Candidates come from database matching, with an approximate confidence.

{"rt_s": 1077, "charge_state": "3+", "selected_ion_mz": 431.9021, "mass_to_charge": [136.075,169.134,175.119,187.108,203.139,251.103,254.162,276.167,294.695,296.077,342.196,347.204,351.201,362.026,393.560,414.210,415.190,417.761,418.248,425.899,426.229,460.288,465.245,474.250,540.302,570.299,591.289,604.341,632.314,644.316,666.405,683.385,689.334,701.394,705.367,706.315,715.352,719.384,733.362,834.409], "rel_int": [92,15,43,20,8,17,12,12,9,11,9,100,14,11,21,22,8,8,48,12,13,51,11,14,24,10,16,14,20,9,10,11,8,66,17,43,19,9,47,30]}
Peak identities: 136.08 immonium Y; 175.12 y1; 251.10 a2; 276.17 y2; 294.70 y5^2; 347.20 y3; 393.56 y10^3; 425.90 precursor-18^3; 426.23 precursor-17^3; 460.29 y4; 465.25 b8-18^2; 474.25 b8^2; 591.29 b5; 706.32 b6; 834.41 b7
Interpretation: DYRVGDKIATR
Probability: 99%
Modifications: none; Molecular formula: C55H92N18O18; Theoretical neutral mass: 1292.6837 Da; Precursor mass error: +0.6 ppm; Cleavages seen: 7 of 10; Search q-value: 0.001; Protein match: Transketolase-like protein 1 (TKTL1, P51854); Location: 282-292; Protein's organism: Homo sapiens; Neutral mass: 1292.684 Da; Order taken from the database: Y2-G5

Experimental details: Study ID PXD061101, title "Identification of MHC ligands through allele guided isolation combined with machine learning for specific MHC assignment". The sample was sourced from Homo sapiens. Was there a digestion step? No, the peptides were measured without protease treatment. Fragmentation by HCD; spectra measured on Q Exactive.